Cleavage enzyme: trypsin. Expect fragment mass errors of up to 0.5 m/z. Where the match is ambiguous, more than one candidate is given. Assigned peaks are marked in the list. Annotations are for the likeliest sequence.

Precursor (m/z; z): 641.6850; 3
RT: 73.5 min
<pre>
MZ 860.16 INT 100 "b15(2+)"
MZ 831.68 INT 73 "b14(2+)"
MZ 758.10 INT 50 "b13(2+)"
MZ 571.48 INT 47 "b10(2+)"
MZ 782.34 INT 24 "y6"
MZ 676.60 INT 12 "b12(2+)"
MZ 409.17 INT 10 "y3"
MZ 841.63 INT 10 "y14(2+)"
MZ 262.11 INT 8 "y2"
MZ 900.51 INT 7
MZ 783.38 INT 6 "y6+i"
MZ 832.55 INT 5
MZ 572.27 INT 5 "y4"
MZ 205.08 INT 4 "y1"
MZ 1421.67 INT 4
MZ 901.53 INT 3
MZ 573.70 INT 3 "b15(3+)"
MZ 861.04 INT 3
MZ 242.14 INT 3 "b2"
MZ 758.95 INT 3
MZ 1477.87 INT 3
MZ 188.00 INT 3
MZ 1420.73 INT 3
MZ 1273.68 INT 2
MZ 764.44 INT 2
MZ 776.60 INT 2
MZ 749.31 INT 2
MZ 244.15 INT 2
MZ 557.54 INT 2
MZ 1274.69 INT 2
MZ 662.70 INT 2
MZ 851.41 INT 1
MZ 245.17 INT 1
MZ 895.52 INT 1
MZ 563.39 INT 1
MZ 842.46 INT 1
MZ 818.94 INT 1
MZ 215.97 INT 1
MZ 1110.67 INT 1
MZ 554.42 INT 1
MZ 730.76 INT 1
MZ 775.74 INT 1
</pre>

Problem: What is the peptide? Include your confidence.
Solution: LKPGLEKDFLPLYFGW, probability 99%

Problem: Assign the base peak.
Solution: mz=860.16; ion=b15(2+); description=the first 15 residues (LKPGLEKDFLPLYFG), charge 2+

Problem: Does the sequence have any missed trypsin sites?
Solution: n = 1; after K7.